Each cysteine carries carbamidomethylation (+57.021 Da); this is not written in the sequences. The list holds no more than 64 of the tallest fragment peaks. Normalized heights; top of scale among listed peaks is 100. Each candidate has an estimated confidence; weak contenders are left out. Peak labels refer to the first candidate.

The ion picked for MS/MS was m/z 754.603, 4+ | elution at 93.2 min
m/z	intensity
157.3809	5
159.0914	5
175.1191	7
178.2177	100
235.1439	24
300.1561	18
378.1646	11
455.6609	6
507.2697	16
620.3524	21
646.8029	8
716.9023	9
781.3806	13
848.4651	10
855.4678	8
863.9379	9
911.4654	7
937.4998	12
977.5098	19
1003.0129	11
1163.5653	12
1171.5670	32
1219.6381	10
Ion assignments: 620.3524 = y5+; 977.5098 = y8+; 507.2697 = y4+; 1219.6381 = y9+; 848.4651 = y7+; 175.1191 = y1+
Possible identities:
1. ETVYCLNDDDETEVLK(gg)EDIIQGFR | fairly high, 90%
Modifications: a diglycine remnant of ubiquitin on K16; Bonds covered: 6 of 23; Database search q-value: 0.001; Protein match: X-ray repair cross-complementing protein 5 (XRCC5, P13010); Measured neutral mass: 3014.383 Da; Residues the ladder does not order: E1-L15, D18-I19, Q21-F23

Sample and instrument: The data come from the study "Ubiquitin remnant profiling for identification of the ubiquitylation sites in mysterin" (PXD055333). Species of origin: Homo sapiens. Sample details: strain: HEK293T; material: cells; genotype: mysterin wild type overexpression; extract: K-ε-GG ubiquitin remnant peptide enrichment. Enzymatic digestion was performed using trypsin. Instrument: Orbitrap Fusion Lumos, HCD.